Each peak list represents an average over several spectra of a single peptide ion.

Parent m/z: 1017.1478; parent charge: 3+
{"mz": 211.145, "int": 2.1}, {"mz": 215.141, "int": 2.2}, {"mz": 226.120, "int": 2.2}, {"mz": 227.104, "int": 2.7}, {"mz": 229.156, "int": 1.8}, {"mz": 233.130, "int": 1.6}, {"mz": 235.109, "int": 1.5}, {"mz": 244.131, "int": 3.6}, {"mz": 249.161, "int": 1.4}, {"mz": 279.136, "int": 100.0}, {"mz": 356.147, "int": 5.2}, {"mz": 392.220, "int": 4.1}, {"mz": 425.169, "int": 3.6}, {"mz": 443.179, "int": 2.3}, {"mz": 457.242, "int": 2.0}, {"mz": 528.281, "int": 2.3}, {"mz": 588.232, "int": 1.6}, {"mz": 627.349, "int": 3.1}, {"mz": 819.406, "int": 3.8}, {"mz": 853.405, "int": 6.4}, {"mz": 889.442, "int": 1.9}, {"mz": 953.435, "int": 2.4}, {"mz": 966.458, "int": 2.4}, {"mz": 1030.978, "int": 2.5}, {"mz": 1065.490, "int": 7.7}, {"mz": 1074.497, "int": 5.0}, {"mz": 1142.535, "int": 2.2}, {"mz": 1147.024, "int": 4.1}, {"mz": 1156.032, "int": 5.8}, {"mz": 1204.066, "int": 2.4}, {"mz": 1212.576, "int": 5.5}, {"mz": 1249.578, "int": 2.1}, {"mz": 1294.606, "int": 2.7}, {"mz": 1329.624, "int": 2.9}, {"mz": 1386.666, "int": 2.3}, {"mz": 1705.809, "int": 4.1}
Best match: DKNVAVFDTAFHQTMPEESYLYALPY
Confidence: near certain, 99%
Other possibilities: none
PTMs: none
Monoisotopic mass: 3048.4215 Da
Matched intensity: 87%
Backbone bonds with an ion: 13 of 25
Species: Escherichia coli
Ion assignments:
mz,ion
279.136,y2
392.220,y3
244.131,b2
457.242,b4
528.281,b5
627.349,b6
889.442,b8
1705.809,b15
853.405,b15 2+
966.458,b17 2+
1030.978,b18 2+
1074.497,b19 2+
1156.032,b20 2+
1212.576,b21 2+
1329.624,b23 2+
226.120,b2-H2O
227.104,b2-NH3
1065.490,b19-H2O 2+
1147.024,b20-H2O 2+
1204.066,b21-NH3 2+
211.145,internal LP
235.109,internal YA
356.147,internal PEE
443.179,internal PEES

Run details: Sample origin: Escherichia coli. Fragmentation | HCD.